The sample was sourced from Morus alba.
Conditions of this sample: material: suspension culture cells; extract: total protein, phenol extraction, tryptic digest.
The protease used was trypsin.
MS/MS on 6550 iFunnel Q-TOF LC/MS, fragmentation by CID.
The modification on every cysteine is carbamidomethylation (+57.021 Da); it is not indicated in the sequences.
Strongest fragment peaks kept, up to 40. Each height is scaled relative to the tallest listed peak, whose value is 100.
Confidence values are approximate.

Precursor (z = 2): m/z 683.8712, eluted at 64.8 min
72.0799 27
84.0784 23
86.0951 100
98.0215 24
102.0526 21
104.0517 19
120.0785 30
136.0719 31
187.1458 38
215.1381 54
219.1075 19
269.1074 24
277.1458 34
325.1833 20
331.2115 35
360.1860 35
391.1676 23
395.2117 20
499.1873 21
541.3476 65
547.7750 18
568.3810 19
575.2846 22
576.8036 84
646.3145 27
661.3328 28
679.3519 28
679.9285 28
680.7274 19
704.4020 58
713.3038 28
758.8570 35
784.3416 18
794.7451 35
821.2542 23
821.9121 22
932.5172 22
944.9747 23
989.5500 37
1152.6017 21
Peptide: ITYGDIYPLGVR
Certainty: 99%
PTMs: none; Molecular formula: C64H99N15O18; Matched intensity: 46%; Bonds covered: 6 of 11; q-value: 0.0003
Peak identities:
mz,ion
331.2115,y3
541.3476,y5
704.4020,y6
932.5172,y8
989.5500,y9
1152.6017,y10
576.8036,y10++
215.1381,b2
360.1860,b3-H2O
187.1458,a2
72.0799,Imm-V
86.0951,Imm-L/I